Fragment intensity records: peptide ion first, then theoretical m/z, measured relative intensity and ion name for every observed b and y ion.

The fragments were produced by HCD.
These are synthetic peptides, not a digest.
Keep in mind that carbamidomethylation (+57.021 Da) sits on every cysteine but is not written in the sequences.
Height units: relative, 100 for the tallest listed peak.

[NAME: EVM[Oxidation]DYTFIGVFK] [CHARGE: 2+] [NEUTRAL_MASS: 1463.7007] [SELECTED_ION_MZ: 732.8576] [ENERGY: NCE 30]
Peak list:
(147.113, 25) y1
(229.118, 21) b2
(294.181, 78) y2
(376.154, 7) b3
(393.250, 14) y3
(450.271, 79) y4
(491.181, 2) b4
(563.355, 42) y5
(618.802, 13) y10 2+
(710.424, 61) y6
(811.471, 100) y7
(974.535, 47) y8
(1089.562, 67) y9
(1236.597, 25) y10
END

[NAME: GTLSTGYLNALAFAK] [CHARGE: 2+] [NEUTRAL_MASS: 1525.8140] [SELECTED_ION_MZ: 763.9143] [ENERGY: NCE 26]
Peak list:
(147.113, 10) y1
(159.076, 12) b2
(218.150, 24) y2
(272.160, 12) b3
(359.193, 29) b4
(365.218, 29) y3
(436.255, 32) y4
(460.240, 9) b5
(505.787, 1) y9 2+
(517.262, 5) b6
(534.298, 1) y10 2+
(549.340, 13) y5
(584.822, 11) y11 2+
(620.377, 15) y6
(628.338, 17) y12 2+
(680.325, 5) b7
(684.880, 22) y13 2+
(734.420, 44) y7
(793.409, 3) b8
(847.504, 53) y8
(907.452, 1) b9
(978.489, 2) b10
(1010.567, 36) y9
(1067.588, 100) y10
(1091.573, 3) b11
(1162.610, 2) b12
(1168.636, 58) y11
(1255.668, 57) y12
(1309.679, 2) b13
(1368.752, 4) y13
(1380.716, 1) b14
END

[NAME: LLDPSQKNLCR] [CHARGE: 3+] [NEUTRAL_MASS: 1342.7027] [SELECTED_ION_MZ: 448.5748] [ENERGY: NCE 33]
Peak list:
(175.119, 14) y1
(227.175, 8) b2
(335.150, 2) y2
(342.202, 3) b3
(345.689, 2) y5 2+
(409.719, 3) y6 2+
(448.745, 9) b8 2+
(453.235, 13) y7 2+
(501.761, 100) y8 2+
(559.275, 20) y9 2+
(562.277, 12) y4
(615.817, 10) y10 2+
(690.372, 11) y5
(818.430, 6) y6
(905.462, 6) y7
(1002.515, 3) y8
END

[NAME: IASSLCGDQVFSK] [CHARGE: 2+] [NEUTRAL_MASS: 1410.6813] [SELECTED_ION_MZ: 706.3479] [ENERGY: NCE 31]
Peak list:
(147.113, 7) y1
(185.128, 46) b2
(234.145, 22) y2
(272.160, 12) b3
(359.193, 12) b4
(381.213, 28) y3
(470.713, 12) y8 2+
(472.277, 6) b5
(480.282, 10) y4
(527.255, 13) y9 2+
(570.771, 3) y10 2+
(608.340, 13) y5
(614.287, 8) y11 2+
(632.307, 1) b6
(649.806, 4) y12 2+
(723.367, 6) y6
(780.389, 54) y7
(804.356, 1) b8
(932.414, 2) b9
(940.419, 100) y8
(1031.483, 2) b10
(1053.503, 27) y9
(1140.535, 22) y10
(1227.567, 44) y11
(1298.604, 13) y12
END

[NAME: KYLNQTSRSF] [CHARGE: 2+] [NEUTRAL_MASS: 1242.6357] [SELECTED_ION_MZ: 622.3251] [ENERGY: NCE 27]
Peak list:
(166.086, 3) y1
(253.118, 5) y2
(292.166, 19) b2
(405.250, 17) b3
(409.219, 4) y3
(420.204, 1) y7 2+
(476.746, 1) y8 2+
(496.270, 23) b8 2+
(519.293, 4) b4
(539.786, 15) b9 2+
(558.278, 5) y9 2+
(597.299, 31) y5
(647.351, 4) b5
(725.358, 25) y6
(748.399, 3) b6
(835.431, 2) b7
(839.401, 64) y7
(952.485, 100) y8
(1115.548, 82) y9
END

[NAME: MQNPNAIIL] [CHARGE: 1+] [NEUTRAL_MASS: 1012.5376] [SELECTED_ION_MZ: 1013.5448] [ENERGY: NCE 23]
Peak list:
(260.106, 2) b2
(374.149, 6) b3
(585.245, 4) b5
(640.403, 38) y6
(656.282, 35) b6
(754.446, 14) y7
(769.366, 100) b7
(882.450, 76) b8
END

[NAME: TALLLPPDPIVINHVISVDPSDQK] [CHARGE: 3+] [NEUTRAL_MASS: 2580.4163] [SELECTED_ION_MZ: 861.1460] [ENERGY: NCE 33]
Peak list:
(147.113, 4) y1
(173.092, 5) b2
(275.171, 19) y2
(286.176, 38) b3
(390.198, 6) y3
(399.260, 58) b4
(477.230, 4) y4
(512.344, 40) b5
(574.283, 100) y5
(689.310, 10) y6
(726.378, 1) y13 2+
(788.378, 3) y7
(875.411, 13) y8
(988.495, 9) y9
(1035.547, 9) y19 2+
(1087.563, 5) y10
(1224.622, 4) y11
(1338.665, 5) y12
END

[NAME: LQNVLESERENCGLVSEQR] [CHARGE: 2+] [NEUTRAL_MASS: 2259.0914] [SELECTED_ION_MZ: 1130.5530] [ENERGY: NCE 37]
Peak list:
(175.119, 59) y1
(242.150, 73) b2
(303.178, 100) y2
(356.193, 69) b3
(432.220, 7) y3
(455.261, 24) b4
(519.252, 24) y4
(568.345, 3) b5
(618.321, 9) y5
(674.325, 16) y11 2+
(697.388, 3) b6
(731.405, 5) y6
(782.363, 16) y13 2+
(788.426, 10) y7
(903.426, 4) y15 2+
(948.457, 11) y8
(952.960, 4) y16 2+
(1009.982, 5) y17 2+
(1062.500, 14) y9
(1069.564, 4) b9
(1191.542, 14) y10
(1312.649, 4) b11
(1529.701, 4) b13
(1642.785, 5) b14
END

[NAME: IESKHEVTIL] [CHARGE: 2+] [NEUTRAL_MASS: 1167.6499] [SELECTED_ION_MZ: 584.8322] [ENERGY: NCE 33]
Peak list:
(132.102, 26) y1
(243.134, 62) b2
(245.186, 40) y2
(330.166, 5) b3
(346.234, 3) y3
(362.685, 11) b6 2+
(412.219, 19) b7 2+
(458.261, 3) b4
(462.743, 60) b8 2+
(463.769, 3) y8 2+
(519.285, 17) b9 2+
(528.290, 6) y9 2+
(595.320, 14) b5
(711.404, 5) y6
(724.362, 45) b6
(823.431, 48) b7
(924.479, 100) b8
(926.531, 15) y8
(1037.563, 15) b9
(1055.573, 9) y9
END

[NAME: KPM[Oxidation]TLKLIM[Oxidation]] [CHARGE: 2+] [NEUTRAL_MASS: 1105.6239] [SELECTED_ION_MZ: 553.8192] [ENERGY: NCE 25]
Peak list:
(166.053, 86) y1
(226.155, 10) b2
(279.137, 34) y2
(373.190, 4) b3
(392.221, 10) y3
(414.754, 16) b7 2+
(471.296, 54) b8 2+
(489.772, 100) y8 2+
(520.316, 7) y4
(587.322, 8) b5
(633.400, 5) y5
(715.417, 20) b6
(734.448, 7) y6
(828.501, 31) b7
(881.483, 15) y7
(941.585, 52) b8
(978.536, 28) y8
END

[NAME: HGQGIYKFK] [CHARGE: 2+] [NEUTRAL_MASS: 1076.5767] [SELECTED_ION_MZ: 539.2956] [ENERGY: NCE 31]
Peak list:
(147.113, 53) y1
(195.088, 84) b2
(293.173, 4) y4 2+
(294.181, 97) y2
(323.146, 13) b3
(380.168, 13) b4
(422.276, 23) y3
(466.243, 59) b8 2+
(470.766, 9) y8 2+
(493.252, 69) b5
(585.340, 22) y4
(656.315, 82) b6
(698.424, 2) y5
(755.445, 30) y6
(784.410, 56) b7
(883.504, 24) y7
(931.478, 16) b8
(940.525, 100) y8
END

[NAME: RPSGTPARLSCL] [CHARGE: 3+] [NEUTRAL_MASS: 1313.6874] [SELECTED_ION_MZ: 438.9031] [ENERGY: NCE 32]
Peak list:
(132.102, 57) y1
(254.161, 24) b2
(292.133, 11) y2
(334.180, 3) b7 2+
(341.193, 8) b3
(398.215, 55) b4
(408.723, 19) y7 2+
(412.230, 37) b8 2+
(468.772, 10) b9 2+
(499.262, 67) b5
(512.288, 67) b10 2+
(592.304, 100) b11 2+
(648.350, 16) y5
(667.352, 5) b7
(719.387, 27) y6
(816.440, 60) y7
END

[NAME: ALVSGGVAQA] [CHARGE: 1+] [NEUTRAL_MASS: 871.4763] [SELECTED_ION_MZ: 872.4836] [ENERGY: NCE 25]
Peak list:
(185.128, 3) b2
(218.114, 12) y2
(284.197, 5) b3
(289.151, 14) y3
(371.229, 5) b4
(388.219, 5) y4
(428.250, 4) b5
(445.241, 9) y5
(485.272, 60) b6
(502.262, 17) y6
(584.340, 100) b7
(589.294, 38) y7
(655.377, 80) b8
(688.362, 15) y8
(783.436, 58) b9
(801.446, 2) y9
END